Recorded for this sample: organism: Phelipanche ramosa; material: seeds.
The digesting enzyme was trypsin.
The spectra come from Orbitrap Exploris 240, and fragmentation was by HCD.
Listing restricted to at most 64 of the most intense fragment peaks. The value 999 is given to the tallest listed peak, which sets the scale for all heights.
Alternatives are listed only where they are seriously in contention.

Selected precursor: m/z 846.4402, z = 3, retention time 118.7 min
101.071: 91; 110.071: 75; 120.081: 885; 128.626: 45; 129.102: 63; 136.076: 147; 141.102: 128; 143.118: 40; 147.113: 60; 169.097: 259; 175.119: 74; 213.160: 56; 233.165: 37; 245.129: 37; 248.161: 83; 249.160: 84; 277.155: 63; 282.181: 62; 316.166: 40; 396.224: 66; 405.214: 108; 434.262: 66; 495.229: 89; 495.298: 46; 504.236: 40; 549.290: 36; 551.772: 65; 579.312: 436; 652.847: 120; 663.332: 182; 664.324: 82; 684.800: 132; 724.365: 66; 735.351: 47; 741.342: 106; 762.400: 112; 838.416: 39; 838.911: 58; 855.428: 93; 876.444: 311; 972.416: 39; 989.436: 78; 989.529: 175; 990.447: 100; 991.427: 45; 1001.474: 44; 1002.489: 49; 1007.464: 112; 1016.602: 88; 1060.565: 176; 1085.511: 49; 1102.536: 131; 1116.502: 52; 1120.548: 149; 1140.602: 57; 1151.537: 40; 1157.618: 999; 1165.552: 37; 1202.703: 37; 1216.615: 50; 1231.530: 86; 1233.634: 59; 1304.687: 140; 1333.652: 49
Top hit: LYQMQANGTLLFPAINVNDSVTK (prob. 0.99)
Modifications: none | Elemental formula: C113H181N29O35S | Calculated monoisotopic mass: 2536.2996 Da | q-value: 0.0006 | Measured neutral mass: 2536.299 Da
Interpreted peaks:
101.071: 91 <imm(Q)>; 110.071: 75 <?>; 120.081: 885 <imm(F)>; 128.626: 45 <?>; 129.102: 63 <y1-H2O>; 136.076: 147 <imm(Y)>; 141.102: 128 <internal PA-CO>; 143.118: 40 <?>; 147.113: 60 <y1>; 169.097: 259 <internal PA>; 175.119: 74 <?>; 213.160: 56 <?>; 233.165: 37 <?>; 245.129: 37 <internal FP>; 248.161: 83 <y2>; 249.160: 84 <a2>; 277.155: 63 <b2>; 282.181: 62 <internal PAI>; 316.166: 40 <internal FPA>; 396.224: 66 <internal PAIN>; 405.214: 108 <b3>; 434.262: 66 <y4>; 495.229: 89 <?>; 495.298: 46 <?>; 504.236: 40 <?>; 549.290: 36 <y5>; 551.772: 65 <?>; 579.312: 436 <y11++>; 652.847: 120 <y12++>; 663.332: 182 <y6>; 664.324: 82 <?>; 684.800: 132 <?>; 724.365: 66 <?>; 735.351: 47 <b6>; 741.342: 106 <?>; 762.400: 112 <y7>; 838.416: 39 <?>; 838.911: 58 <?>; 855.428: 93 <?>; 876.444: 311 <y8>; 972.416: 39 <?>; 989.436: 78 <?>; 989.529: 175 <y9>; 990.447: 100 <?>; 991.427: 45 <?>; 1001.474: 44 <?>; 1002.489: 49 <?>; 1007.464: 112 <b9>; 1016.602: 88 <?>; 1060.565: 176 <y10>; 1085.511: 49 <?>; 1102.536: 131 <b10-H2O>; 1116.502: 52 <?>; 1120.548: 149 <b10>; 1140.602: 57 <y11-NH3>; 1151.537: 40 <?>; 1157.618: 999 <y11>; 1165.552: 37 <?>; 1202.703: 37 <?>; 1216.615: 50 <b11-NH3>; 1231.530: 86 <?>; 1233.634: 59 <b11>; 1304.687: 140 <y12>; 1333.652: 49 <?>